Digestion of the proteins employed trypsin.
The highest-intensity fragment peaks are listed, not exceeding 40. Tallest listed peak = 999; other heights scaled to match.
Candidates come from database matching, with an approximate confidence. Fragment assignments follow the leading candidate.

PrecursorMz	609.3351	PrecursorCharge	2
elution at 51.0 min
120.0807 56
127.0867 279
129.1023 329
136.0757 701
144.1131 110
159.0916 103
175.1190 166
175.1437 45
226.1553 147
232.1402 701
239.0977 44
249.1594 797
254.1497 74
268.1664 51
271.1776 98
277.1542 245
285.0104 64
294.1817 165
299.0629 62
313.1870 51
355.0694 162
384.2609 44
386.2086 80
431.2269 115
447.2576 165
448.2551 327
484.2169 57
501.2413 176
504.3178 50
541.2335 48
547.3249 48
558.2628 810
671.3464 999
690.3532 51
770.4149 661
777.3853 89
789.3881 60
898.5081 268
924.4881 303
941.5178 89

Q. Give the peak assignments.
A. y1 +R 175.1190; y2 +G 232.1402; y5 +GPD 501.2413; y6 +G 558.2628; y7 +I 671.3464; y8 +V 770.4149; y9 +K[+43.0058] 941.5178; b2 +YI 277.1542; b3 +K[+43.0058] 448.2551; b4 +V 547.3249; y5-NH3 484.2169; y6-NH3 541.2335; y9-NH3 924.4881; b3-NH3 431.2269; a2 249.1594; internal K[+43.0058]V 271.1776; internal IK[+43.0058]V 384.2609; immonium Y 136.0757

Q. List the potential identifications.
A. {"YIK[+43.0058]VIGGPDGR": 0.90}

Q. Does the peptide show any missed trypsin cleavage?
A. None present.